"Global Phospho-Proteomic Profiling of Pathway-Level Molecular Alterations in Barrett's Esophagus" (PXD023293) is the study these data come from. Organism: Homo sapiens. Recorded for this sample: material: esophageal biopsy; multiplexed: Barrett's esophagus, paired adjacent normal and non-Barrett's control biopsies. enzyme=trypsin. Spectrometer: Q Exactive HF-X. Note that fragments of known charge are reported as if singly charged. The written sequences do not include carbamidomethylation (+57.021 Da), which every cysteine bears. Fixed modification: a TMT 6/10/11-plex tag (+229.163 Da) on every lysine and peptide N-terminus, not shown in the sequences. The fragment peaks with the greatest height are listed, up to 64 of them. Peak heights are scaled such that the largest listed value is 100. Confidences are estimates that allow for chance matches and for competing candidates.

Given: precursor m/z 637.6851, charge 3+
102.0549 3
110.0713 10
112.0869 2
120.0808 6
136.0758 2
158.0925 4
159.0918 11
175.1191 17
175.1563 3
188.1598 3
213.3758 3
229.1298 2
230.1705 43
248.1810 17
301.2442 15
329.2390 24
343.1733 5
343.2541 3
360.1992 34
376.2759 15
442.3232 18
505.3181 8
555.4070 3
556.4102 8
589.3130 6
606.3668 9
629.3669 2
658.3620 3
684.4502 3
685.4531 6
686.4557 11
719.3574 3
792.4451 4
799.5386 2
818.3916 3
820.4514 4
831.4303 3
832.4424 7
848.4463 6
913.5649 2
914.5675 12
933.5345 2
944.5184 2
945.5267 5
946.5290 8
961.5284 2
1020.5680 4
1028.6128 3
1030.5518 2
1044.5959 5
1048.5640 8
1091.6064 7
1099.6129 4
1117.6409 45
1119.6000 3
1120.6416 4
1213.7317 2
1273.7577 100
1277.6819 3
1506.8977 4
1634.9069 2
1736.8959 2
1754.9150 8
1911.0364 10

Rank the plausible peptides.
GRFEELSAWTEK
Reliability: firm

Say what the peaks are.
102.0549: immonium E
112.0869: immonium R-NH3
120.0808: immonium F
159.0918: immonium W
230.1705: whole tag
376.2759: y1
505.3181: y2
606.3668: y3
792.4451: y4
820.4514: a5
848.4463: b5
933.5345: a6
961.5284: b6
1020.5680: a7
1030.5518: b7-H2O
1048.5640: b7
1091.6064: a8
1119.6000: b8
1911.0364: precursor

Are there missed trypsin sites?
1 altogether: after R2.

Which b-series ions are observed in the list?
b5, b6, b7 and b8.

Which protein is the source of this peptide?
Optineurin (OPTN, Q96CV9), residues 67 to 78.

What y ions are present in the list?
y1, y2, y3 and y4.